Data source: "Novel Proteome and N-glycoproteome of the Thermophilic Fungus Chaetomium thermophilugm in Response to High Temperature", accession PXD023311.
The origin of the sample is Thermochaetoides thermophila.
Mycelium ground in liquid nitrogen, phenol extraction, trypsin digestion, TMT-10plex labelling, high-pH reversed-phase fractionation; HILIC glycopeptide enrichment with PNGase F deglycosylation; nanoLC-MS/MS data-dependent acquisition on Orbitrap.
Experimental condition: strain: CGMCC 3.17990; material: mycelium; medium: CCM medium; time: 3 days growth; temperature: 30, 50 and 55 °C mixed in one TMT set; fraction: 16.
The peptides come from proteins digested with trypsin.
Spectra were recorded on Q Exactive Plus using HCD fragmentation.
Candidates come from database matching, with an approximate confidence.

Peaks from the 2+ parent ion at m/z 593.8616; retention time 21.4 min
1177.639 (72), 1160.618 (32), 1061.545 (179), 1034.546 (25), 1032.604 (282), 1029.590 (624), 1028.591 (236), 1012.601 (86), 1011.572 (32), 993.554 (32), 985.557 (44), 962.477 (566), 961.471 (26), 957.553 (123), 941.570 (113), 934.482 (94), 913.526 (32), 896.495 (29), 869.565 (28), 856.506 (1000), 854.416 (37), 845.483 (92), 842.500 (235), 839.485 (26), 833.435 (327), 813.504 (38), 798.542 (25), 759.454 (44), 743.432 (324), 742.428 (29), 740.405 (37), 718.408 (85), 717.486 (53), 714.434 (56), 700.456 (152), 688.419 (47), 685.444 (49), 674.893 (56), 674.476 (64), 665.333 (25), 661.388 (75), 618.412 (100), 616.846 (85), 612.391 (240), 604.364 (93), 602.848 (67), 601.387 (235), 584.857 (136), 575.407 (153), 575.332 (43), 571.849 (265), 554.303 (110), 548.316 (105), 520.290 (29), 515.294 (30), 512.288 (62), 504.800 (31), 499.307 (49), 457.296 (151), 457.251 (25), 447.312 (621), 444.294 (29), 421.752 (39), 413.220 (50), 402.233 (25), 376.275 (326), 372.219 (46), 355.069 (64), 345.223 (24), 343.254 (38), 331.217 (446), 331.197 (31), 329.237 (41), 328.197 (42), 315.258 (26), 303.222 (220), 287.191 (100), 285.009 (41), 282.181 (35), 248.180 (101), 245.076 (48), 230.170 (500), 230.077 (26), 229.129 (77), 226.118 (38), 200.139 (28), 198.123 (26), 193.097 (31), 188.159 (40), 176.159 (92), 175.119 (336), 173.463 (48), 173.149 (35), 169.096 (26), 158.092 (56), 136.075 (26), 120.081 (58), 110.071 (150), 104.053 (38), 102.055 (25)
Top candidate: (tmt)-TPALMVVAR
Reliability: 99%
Elemental formula: C50[13C]4H96N13[15N]O13S; Theoretical neutral mass: 1185.7107 Da; Precursor error: -1.7 ppm; Share of listed intensity explained: 37%; Cleavages seen: 8 of 8; Observed mass: 1185.709 Da
Fragment matches: 104.05: immonium M, 158.09: y1-NH3, 175.12: y1, 229.13: y2-NH3, 230.17: tag ion, 282.18: internal-PAL, 303.22: a1, 328.20: y3-NH3, 331.22: b1, 345.22: y3, 413.22: internal-PALM, 444.29: y4, 499.31: b3, 512.29: internal-PALMV, 575.33: y5, 584.86: prec-H2O^2+, 612.39: b4, 688.42: y6, 742.43: y7-NH3, 743.43: b5, 759.45: y7, 839.49: y8-NH3, 842.50: b6, 856.51: y8, 941.57: b7, 1012.60: b8